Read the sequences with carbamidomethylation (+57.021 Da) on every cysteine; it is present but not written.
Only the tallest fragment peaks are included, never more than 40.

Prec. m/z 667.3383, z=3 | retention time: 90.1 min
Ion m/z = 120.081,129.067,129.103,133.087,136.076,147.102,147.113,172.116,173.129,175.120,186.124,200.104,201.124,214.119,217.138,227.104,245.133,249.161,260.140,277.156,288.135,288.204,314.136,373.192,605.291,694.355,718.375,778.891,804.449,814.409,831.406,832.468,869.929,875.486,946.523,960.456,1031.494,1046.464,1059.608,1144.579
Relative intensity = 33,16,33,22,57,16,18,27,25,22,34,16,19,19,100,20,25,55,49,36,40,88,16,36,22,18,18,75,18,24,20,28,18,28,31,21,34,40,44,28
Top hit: MLQAPESVLAEHYQDLR
Assignment confidence: 0.99
Other candidates: none
PTMs: none
Formula: C87H138N24O28S
Share of listed intensity explained: 48%
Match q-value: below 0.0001
Organism: Homo sapiens
Measured neutral mass: 1998.993 Da
Order not shown by the fragments: M1-L2, P5-V8, Y13-D15
Interpreted peaks: 136.08 -> immonium Y | 175.12 -> y1 | 200.10 -> QA internal | 217.14 -> a2 | 227.10 -> PE internal | 245.13 -> b2 | 288.20 -> y2 | 314.14 -> PES internal | 373.19 -> b3 | 694.36 -> y5 | 778.89 -> y13^2 | 814.41 -> y14^2 | 831.41 -> y6 | 869.93 -> y15-NH3^2 | 960.46 -> y7 | 1031.49 -> y8 | 1144.58 -> y9

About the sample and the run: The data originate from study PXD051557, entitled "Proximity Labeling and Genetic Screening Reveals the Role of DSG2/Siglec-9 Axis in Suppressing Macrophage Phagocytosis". The sample is from Homo sapiens. Experimental condition: strain: A375 melanoma cell line; material: cells; extract: streptavidin enrichment of biotinylated proteins. The digesting enzyme was trypsin. Tandem mass spectra were obtained on Q Exactive by means of HCD fragmentation.